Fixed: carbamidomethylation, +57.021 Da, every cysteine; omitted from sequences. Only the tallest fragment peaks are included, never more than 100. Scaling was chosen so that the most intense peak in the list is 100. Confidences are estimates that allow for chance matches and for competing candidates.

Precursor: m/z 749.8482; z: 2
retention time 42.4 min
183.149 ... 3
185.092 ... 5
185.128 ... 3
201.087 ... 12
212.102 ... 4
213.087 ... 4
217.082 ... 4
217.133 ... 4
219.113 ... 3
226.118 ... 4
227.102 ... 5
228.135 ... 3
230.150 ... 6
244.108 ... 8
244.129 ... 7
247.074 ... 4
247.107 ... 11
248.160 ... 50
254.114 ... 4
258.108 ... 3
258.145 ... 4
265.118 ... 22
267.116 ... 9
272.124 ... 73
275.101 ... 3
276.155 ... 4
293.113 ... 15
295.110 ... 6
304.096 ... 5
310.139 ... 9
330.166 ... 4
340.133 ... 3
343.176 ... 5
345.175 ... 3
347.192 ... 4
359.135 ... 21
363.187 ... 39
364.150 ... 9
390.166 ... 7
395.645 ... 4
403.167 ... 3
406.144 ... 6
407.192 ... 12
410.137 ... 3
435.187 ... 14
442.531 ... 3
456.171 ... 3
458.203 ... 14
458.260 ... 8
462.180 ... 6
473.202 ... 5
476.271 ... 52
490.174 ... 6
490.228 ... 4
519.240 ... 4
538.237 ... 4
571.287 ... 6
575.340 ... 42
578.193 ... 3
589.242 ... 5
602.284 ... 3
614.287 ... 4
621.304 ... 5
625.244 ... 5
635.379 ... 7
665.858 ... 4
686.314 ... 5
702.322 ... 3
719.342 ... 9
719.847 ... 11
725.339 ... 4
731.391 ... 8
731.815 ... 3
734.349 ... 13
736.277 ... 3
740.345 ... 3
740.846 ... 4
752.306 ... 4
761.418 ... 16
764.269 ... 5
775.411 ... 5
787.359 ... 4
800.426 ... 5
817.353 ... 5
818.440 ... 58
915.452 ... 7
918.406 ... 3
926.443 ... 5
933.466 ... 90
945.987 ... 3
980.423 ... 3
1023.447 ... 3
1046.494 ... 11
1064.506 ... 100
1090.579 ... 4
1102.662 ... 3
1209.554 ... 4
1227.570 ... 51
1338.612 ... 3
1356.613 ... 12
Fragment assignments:
y2 +TK 248.160
y3 +D 363.187
y4 +L 476.271
y5 +V 575.340
y6 +W 761.418
y7 +G 818.440
y8 +D 933.466
y9 +M 1064.506
y10 +Y 1227.570
y10²⁺ 614.287
y11 +E 1356.613
b3 +AAE 272.124
b4 +Y 435.187
y2-H2O 230.150
y3-H2O 345.175
y4-H2O 458.260
y7-H2O 800.426
y8-H2O 915.452
y9-H2O 1046.494
y10-H2O 1209.554
y11-H2O 1338.612
b3-H2O 254.114
a3 244.129
a4 407.192
precursor-H2O²⁺ 740.846
internal AE 201.087
internal DT 217.082
internal GW 244.108
internal MD 247.074
internal EY-CO 265.118
internal YM-CO 267.116
internal EY-H2O 275.101
internal EY 293.113
internal YM 295.110
internal MDG 304.096
internal LDT 330.166
internal GWV 343.176
internal DGW 359.135
internal AEY 364.150
internal YMD 410.137
internal DGWV 458.203
internal MDGW 490.174
Peptide candidates:
  AAEYMDGWVLDTK 0.99
Intensity explained: 75%; Backbone bonds with an ion: 10 of 12; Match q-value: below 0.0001; Order not shown by the fragments: T12-K13

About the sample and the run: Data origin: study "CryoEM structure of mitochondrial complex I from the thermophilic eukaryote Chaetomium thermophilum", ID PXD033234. The sample was sourced from Thermochaetoides thermophila. Recorded for this sample: material: purified mitochondrial complex I. The proteins were cleaved with trypsin. Acquisition: HCD on Orbitrap Fusion Lumos.